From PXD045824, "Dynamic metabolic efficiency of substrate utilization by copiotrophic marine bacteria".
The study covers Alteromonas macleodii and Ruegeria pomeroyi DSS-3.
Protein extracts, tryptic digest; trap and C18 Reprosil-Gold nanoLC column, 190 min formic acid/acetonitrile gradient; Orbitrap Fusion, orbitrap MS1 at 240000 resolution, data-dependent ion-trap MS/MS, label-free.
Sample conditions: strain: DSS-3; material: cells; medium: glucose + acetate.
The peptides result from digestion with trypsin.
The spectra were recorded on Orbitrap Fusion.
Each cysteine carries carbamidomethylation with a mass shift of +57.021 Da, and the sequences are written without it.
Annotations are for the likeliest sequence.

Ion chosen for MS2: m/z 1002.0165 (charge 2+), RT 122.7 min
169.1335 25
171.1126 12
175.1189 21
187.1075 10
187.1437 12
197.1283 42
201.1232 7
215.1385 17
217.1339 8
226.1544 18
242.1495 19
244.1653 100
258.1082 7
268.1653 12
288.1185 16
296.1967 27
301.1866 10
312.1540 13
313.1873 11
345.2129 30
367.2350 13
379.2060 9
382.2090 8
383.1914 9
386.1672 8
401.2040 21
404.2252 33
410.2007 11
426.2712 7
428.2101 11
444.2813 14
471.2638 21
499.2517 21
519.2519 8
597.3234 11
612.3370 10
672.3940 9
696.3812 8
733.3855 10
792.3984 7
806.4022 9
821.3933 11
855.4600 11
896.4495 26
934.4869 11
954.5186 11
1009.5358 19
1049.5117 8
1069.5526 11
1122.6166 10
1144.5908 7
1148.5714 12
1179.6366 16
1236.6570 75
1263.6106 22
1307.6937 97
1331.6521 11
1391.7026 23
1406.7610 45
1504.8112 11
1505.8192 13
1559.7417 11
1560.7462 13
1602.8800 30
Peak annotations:
y2+: 244.1653
y3+: 345.2129
y4+: 444.2813
y6+: 672.3940
y8+: 934.4869
y9+: 1049.5117
y10+: 1148.5714
y11+: 1263.6106
y12+: 1391.7026
b3+: 242.1495
b4+: 313.1873
b5+: 428.2101
b6+: 499.2517
b7+: 612.3370
b9+: 855.4600
b10+: 954.5186
b11+: 1069.5526
b13+: 1331.6521
b15+: 1559.7417
y2-H2O+: 226.1544
y4-H2O+: 426.2712
b5-H2O+: 410.2007
b16-NH3++: 821.3933
int. ADA: 258.1082
b15+ 13C: 1560.7462
Candidates, best first: {"AGIADALKDVDFDLDVTPK": "99%"}
Modifications: none
Chemical formula: C89H143N21O31
Mass error: -3.7 ppm
Cleavages seen: 13 of 18
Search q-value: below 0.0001
Protein: Uncharacterized protein (SPO0628a, V5UYD9)
Residues: 53-71
Protein's organism: Ruegeria pomeroyi
Residues whose order the peaks leave open: A1-I3, F12-D13, L14-D15, P18-K19
Apparently also in the isolation window: ITADPVVAGGLIYTLDSAAR (2+), giving y1+ 175.1189, b2+ 215.1385, b4+ 401.2040, y4+ 404.2252, y5+ 519.2519, b6+ 597.3234, y7+ 733.3855, y8+ 896.4495, y9+ 1009.5358, y10+ 1122.6166, y11+ 1179.6366, y12+ 1236.6570, y13+ 1307.6937, y14+ 1406.7610, y16+ 1602.8800